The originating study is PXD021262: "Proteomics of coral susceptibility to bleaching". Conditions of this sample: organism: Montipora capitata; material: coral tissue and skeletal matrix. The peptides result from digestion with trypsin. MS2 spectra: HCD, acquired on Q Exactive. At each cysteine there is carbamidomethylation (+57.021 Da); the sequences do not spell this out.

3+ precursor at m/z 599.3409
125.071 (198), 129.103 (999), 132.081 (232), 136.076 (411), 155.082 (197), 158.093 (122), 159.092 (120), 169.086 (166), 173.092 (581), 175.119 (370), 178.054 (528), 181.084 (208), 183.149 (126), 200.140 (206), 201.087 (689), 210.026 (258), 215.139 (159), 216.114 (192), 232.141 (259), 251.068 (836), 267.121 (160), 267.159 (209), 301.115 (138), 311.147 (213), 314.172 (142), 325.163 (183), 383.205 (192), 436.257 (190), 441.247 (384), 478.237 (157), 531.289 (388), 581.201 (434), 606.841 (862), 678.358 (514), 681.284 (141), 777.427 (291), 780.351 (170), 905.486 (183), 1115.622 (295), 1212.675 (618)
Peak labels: y1 +R (175.119), y2 +G (232.141), y5 +GIE (531.289), y6 +F (678.358), y7 +V (777.427), y8 +Q (905.486), y10 +PI (1115.622), y11 +P (1212.675), y11++ (606.841), b2 +AE (201.087), b3 +L (314.172), y1-NH3 (158.093), a2 (173.092), int(AK) (200.140), int(PPIQ) (436.257)
Candidate: AELAAKPPIQVFGIEGR (99%)
Elemental formula: C82H134N22O23 | Calculated monoisotopic mass: 1794.9992 Da | Share of listed intensity explained: 45% | Backbone bonds with an ion: 10 of 16 | Specificity: one end was not made by the enzyme